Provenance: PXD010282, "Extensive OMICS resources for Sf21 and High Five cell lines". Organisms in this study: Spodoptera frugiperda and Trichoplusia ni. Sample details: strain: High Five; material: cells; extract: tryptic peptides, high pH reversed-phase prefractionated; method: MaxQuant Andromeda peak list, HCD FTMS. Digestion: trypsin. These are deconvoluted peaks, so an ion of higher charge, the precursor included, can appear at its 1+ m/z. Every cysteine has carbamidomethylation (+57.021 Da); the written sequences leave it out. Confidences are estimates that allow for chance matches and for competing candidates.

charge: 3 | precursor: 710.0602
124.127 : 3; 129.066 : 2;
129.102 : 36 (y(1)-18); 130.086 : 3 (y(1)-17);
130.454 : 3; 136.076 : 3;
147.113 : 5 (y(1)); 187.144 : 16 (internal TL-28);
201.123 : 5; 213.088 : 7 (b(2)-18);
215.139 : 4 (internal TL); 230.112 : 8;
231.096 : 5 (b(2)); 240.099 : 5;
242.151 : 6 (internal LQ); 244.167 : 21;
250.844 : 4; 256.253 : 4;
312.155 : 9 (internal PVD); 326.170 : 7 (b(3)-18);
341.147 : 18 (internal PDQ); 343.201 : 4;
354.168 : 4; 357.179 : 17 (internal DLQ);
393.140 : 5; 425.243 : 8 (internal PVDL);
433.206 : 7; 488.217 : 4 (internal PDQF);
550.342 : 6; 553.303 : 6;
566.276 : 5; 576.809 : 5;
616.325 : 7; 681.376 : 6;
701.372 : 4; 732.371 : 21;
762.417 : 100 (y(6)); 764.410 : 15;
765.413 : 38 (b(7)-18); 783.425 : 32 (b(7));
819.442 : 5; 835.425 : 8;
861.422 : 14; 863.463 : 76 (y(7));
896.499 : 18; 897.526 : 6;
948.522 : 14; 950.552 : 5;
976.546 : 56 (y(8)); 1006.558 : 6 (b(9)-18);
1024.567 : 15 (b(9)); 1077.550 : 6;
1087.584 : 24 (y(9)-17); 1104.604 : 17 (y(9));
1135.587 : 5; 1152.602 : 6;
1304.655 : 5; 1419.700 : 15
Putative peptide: ETLKPVDLQQLTPDQFKK, 99%
Modified residues: none | Elemental formula: C96H158N24O30 | Precursor error: +0.6 ppm | Intensity explained: 66% | Cleavages seen: 7 of 17 | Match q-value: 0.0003 | Residues whose order the peaks leave open: E1-T2, L3-D7, L8-Q9, P13-K17